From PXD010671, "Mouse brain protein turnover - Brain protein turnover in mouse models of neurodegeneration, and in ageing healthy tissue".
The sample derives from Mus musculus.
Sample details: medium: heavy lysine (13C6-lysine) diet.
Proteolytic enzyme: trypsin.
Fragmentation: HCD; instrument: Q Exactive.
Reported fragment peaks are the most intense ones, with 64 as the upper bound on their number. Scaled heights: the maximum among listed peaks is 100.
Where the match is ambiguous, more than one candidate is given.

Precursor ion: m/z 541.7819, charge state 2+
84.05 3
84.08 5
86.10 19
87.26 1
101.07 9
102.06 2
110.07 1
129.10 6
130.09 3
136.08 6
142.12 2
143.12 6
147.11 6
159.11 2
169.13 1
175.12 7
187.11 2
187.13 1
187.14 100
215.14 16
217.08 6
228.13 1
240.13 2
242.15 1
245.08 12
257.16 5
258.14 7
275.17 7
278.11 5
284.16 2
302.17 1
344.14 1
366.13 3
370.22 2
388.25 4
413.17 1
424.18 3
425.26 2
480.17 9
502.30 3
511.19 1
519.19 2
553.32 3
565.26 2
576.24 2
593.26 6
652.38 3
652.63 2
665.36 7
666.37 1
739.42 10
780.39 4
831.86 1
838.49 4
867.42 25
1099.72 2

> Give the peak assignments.
175.12 [y1 +R], 425.26 [y3 +HI], 553.32 [y4 +Q], 652.38 [y5 +V], 739.42 [y6 +S], 370.22 [y6²⁺], 838.49 [y7 +V], 245.08 [b2 +DE], 344.14 [b3 +V], 413.17 [b4-H2O], 217.08 [a2], 84.05 [imm. E-H2O], 86.10 [imm. L/I], 101.07 [imm. Q], 102.06 [imm. E], 110.07 [imm. H]

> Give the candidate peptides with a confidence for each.
DEVSVQHIR (0.95)

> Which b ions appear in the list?
b2 and b3.